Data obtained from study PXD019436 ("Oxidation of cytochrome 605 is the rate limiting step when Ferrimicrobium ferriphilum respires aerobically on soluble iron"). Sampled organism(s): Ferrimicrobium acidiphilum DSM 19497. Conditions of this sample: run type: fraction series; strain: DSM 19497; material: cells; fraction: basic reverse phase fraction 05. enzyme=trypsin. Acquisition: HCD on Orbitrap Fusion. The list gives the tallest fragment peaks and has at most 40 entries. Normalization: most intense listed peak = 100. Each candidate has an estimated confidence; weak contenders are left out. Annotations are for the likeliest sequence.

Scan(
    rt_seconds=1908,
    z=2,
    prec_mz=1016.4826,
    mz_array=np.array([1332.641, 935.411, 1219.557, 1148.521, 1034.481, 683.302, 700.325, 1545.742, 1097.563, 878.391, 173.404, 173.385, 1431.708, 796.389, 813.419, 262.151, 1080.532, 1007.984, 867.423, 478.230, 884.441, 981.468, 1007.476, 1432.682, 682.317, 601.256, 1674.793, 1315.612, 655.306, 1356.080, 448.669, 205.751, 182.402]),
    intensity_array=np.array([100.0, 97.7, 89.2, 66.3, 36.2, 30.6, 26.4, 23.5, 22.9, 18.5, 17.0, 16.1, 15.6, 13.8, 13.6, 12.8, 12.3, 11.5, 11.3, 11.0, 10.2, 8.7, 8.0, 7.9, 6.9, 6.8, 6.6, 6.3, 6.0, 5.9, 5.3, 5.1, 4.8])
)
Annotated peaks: 262.15 y2 +SR, 478.23 y4 +TD, 878.39 y8, 935.41 y9 +G, 1034.48 y10 +V, 1148.52 y11 +N, 1219.56 y12 +A, 1332.64 y13 +L, 1431.71 y14 +V, 1545.74 y15 +N, 1674.79 y16 +E, 601.26 b6, 700.33 b7 +V, 813.42 b8 +L, 884.44 b9 +A, 1097.56 b11 +NV, 1315.61 y13-NH3, 682.32 b7-H2O, 683.30 b7-NH3, 796.39 b8-NH3, 867.42 b9-NH3, 981.47 b10-NH3, 1080.53 b11-NH3, 1007.48 precursor-H2O 2+, 1007.98 precursor-NH3 2+
Best candidate: AANTENVLANVGGDDITDSR
Confidence: 99%
PTMs: none | Molecular formula: C81H134N26O35 | Monoisotopic mass: 2030.9505 Da | Precursor error: +0.1 ppm | Matched intensity: 91% | Bond coverage: 11 of 19 | From protein: aminomethyltransferase (gcvT, A0A0D8FXL8) | Measured neutral mass: 2030.951 Da | Peptide ends: one end was not made by the enzyme